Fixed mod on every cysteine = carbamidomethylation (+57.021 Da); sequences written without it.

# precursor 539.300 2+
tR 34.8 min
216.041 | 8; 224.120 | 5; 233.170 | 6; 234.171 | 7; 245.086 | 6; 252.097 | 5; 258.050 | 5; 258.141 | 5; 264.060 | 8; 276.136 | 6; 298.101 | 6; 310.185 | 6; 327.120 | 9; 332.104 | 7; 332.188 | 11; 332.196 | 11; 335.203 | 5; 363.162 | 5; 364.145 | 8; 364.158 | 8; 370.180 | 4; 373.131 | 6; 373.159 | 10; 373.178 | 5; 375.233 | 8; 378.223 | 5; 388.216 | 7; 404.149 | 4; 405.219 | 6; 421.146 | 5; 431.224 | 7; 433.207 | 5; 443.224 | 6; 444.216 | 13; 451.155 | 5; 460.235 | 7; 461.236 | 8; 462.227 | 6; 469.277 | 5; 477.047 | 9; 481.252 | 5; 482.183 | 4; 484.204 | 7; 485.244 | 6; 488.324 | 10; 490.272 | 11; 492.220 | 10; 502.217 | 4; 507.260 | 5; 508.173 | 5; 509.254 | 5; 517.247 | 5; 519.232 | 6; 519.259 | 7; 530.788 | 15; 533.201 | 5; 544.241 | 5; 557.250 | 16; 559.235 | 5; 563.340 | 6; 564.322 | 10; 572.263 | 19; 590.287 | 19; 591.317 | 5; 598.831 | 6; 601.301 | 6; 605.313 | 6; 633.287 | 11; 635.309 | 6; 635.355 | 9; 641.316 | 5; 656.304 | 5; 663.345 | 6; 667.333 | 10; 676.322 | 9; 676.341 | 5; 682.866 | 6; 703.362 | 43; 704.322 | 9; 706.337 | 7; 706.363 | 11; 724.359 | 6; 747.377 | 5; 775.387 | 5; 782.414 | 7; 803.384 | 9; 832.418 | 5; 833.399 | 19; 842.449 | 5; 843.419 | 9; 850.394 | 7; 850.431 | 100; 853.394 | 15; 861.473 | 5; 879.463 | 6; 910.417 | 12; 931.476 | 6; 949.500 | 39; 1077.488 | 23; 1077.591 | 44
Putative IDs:
- KVFLEENAK, 99%
PTMs: none; Elemental formula: C49H80N12O15; Theoretical neutral mass: 1076.5866 Da; Cleavages seen: 6 of 8; Protein: Protein arg11, mitochondrial (arg11, P31318); Position in protein: 164-172; Protein's organism: Schizosaccharomyces pombe
Matched peaks:
* 850.431 = y7
* 1077.591 = precursor
* 703.362 = y6
* 949.500 = y8
* 833.399 = y7-17
* 572.263 = y5-18
* 530.788 = precursor-17(2+)
* 332.196 = y3
* 488.324 = b4
* 843.419 = b7-17
* 461.236 = y4
* 443.224 = y4-18
* 842.449 = b7-18
* 832.418 = y7-18

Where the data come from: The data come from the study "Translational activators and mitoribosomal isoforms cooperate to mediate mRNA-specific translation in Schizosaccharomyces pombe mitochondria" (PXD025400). organism=Schizosaccharomyces pombe 927. The enzyme used for digestion was trypsin. MS instrument: timsTOF Pro.